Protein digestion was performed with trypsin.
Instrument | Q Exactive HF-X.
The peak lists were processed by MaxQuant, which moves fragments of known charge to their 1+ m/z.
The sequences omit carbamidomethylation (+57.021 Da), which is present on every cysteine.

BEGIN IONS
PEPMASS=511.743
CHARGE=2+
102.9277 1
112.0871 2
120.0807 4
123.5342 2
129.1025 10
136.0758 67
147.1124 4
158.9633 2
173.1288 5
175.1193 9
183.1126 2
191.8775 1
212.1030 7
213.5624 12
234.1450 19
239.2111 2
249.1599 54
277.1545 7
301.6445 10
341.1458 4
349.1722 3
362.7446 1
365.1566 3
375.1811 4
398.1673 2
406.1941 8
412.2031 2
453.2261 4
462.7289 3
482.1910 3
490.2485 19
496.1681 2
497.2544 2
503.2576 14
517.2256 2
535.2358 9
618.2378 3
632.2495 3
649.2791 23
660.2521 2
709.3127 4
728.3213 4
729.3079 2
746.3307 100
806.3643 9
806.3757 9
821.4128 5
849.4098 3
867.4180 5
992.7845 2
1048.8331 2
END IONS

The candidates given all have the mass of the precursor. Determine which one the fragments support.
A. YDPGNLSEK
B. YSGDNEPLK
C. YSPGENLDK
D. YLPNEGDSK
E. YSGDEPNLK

Final answer: D, YLPNEGDSK. Matched b and y ions per candidate: 1 for A, 1 for B, 1 for C, 8 for D and 1 for E.

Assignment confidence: 0.99
Assignments: {"y7": 746.3307, "imm Y": 136.0758, "a2": 249.1599, "y6": 649.2791, "y2": 234.1450, "y1-H2O": 129.1025, "y5": 535.2358, "y4": 406.1941, "b2": 277.1545, "internal PN": 212.1030, "y1": 147.1124, "internal PNE": 341.1458, "y7-H2O": 728.3213, "y7-NH3++": 365.1566, "y6-NH3": 632.2495, "y3": 349.1722, "y5-H2O": 517.2256, "internal PNEG": 398.1673, "y7-NH3": 729.3079}